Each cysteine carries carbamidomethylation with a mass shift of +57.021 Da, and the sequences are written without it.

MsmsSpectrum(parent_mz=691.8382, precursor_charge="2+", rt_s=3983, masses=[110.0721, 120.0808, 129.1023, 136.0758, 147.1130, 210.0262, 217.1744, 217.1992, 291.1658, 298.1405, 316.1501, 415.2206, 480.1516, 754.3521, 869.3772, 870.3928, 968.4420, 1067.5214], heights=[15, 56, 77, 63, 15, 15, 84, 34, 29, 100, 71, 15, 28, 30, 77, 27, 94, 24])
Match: DSLVVDGCFVSGK
P(correct): 90%
Other possibilities: nothing close
Modified residues: only the fixed ones
Calculated monoisotopic mass: 1381.6548 Da
Error: +5.1 ppm
Share of listed intensity explained: 72%
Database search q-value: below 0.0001
Species: Streptococcus mutans
Observed mass: 1381.662 Da
Peaks accounted for: 147.1130 y1 +K, 291.1658 y3 +SG, 754.3521 y7, 869.3772 y8 +D, 968.4420 y9 +V, 1067.5214 y10 +V, 316.1501 b3 +DSL, 415.2206 b4 +V, 129.1023 y1-H2O, 298.1405 b3-H2O, 480.1516 internal DGCF, 120.0808 immonium F

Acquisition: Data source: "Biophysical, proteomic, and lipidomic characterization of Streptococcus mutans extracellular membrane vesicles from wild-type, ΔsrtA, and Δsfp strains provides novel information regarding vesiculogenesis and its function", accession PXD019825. The sample under study is from Streptococcus mutans serotype C. Recorded for this sample: material: cytoplasmic membrane; medium: Terleckyj defined medium; genotype: srtA deletion. The digest was prepared with trypsin. Mass spectrometer used: Q Exactive HF.